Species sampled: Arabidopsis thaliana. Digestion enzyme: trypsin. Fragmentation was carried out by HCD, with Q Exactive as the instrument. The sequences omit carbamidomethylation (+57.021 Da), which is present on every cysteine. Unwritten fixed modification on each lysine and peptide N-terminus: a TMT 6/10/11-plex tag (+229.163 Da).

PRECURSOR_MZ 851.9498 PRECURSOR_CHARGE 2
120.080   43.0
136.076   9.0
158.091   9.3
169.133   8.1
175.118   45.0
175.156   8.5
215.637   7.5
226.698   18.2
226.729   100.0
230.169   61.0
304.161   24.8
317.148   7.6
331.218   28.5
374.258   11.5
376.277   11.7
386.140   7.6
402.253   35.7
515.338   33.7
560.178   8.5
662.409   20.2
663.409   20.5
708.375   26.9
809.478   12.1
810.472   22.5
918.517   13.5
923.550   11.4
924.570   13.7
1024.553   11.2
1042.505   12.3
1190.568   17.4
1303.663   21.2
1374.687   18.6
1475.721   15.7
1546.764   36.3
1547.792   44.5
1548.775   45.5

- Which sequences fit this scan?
  TALFFLNSFEER
Est. probability: 99%
Close rivals: n/a

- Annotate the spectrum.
  120.080 = imm. F, 158.091 = y1-17, 175.118 = y1, 230.169 = tag ion, 304.161 = y2, 331.218 = b1, 374.258 = a2, 402.253 = b2, 515.338 = b3, 662.409 = b4, 809.478 = b5

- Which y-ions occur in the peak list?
  y1 and y2.

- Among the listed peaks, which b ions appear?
  b1, b2, b3, b4 and b5.

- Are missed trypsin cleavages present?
  It has none.